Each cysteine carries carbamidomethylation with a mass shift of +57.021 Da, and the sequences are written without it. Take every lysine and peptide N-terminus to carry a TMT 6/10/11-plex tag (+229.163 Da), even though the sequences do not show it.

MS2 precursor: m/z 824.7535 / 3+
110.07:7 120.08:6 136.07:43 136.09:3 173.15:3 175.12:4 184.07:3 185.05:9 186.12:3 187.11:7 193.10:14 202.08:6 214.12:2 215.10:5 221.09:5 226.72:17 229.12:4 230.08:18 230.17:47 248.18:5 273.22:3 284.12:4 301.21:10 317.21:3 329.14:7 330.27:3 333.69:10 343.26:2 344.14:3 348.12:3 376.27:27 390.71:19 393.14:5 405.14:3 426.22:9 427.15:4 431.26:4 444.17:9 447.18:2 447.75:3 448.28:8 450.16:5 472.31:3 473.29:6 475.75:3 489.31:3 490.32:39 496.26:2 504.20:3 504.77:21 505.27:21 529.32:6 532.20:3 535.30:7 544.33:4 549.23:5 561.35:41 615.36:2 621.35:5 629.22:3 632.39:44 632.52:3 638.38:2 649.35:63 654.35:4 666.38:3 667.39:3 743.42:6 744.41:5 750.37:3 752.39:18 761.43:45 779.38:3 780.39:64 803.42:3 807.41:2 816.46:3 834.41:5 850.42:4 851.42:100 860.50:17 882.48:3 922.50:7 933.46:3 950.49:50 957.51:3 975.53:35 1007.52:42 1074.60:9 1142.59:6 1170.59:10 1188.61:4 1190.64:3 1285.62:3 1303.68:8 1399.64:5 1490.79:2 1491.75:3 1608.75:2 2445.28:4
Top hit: AFSNMAVGYNNVDVEAANK
Confidence in the match: almost certain, 99%
Formula: C102[13C]8H172N26[15N]2O34S
Calculated monoisotopic mass: 2471.2521 Da
Explained intensity: 72%
Cleavages seen: 16 of 18
Annotation: 120.08 -> F immonium, 136.07 -> Y immonium, 184.07 -> internal SN-H2O, 186.12 -> internal NV-CO, 187.11 -> internal VD-CO, 193.10 -> internal GY-CO, 202.08 -> internal SN, 214.12 -> internal NV, 215.10 -> internal VD, 221.09 -> internal GY, 229.12 -> internal VE, 230.17 -> cleaved tag, 301.21 -> b1, 329.14 -> internal NVD, 344.14 -> internal DVE, 376.27 -> y1, 448.28 -> b2, 472.31 -> y2-H2O, 473.29 -> y2-NH3, 490.32 -> y2, 535.30 -> b3, 544.33 -> y3-NH3, 561.35 -> y3, 615.36 -> y4-NH3, 621.35 -> a4, 632.39 -> y4, 649.35 -> b4, 743.42 -> y5-H2O, 744.41 -> y5-NH3, 752.39 -> a5, 761.43 -> y5, 780.39 -> b5, 851.42 -> b6, 860.50 -> y6, 922.50 -> a7, 933.46 -> b7-NH3, 950.49 -> b7, 957.51 -> y7-H2O, 975.53 -> y7, 1007.52 -> b8, 1074.60 -> y8

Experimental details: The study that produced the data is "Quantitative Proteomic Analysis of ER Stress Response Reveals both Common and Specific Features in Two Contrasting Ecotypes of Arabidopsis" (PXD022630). The sample was obtained from Arabidopsis thaliana. The study compares the proteome response to endoplasmic reticulum stress, induced by tunicamycin, in seedlings of two Arabidopsis ecotypes (Col and Ler) differing in stress sensitivity, with a bzip28 bzip60 double mutant in the Col background as a further control. Untreated and treated seedlings were analysed in three biological replicates using TMT isobaric labelling, so each run holds a mix of conditions. The sample: material: whole seedlings. Protein digestion was performed with trypsin. Note that the data were acquired on Q Exactive with HCD fragmentation.